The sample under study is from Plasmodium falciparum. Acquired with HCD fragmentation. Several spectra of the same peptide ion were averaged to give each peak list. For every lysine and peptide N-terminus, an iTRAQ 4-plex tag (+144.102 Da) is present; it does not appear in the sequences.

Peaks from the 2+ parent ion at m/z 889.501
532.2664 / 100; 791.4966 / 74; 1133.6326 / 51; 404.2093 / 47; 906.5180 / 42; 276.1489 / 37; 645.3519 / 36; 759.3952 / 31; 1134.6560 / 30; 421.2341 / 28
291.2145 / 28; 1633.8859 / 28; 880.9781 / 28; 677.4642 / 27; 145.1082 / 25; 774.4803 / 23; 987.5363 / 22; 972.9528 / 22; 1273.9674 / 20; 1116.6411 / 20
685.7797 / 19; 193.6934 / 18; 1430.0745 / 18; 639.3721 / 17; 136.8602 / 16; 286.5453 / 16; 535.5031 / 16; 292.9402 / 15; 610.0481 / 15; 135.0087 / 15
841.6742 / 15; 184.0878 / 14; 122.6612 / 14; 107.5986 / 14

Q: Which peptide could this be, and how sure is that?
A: MQQINIDNNKK
Confidence: 99%

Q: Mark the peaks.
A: 145.11 (cleaved tag) | 276.15 (b1) | 291.21 (y1) | 404.21 (b2) | 532.27 (b3) | 645.35 (b4) | 677.46 (y3) | 759.40 (b5) | 774.48 (y4-NH3) | 791.50 (y4) | 880.98 (prec-NH3++) | 906.52 (y5) | 1116.64 (y7-NH3) | 1133.63 (y7)

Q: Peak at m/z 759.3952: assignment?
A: m/z 759.3952 represents b5, namely the first 5 residues (MQQIN), charge 1+.

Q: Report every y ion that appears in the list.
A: y1, y3, y4, y5 and y7.

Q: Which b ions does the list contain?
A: b1, b2, b3, b4 and b5.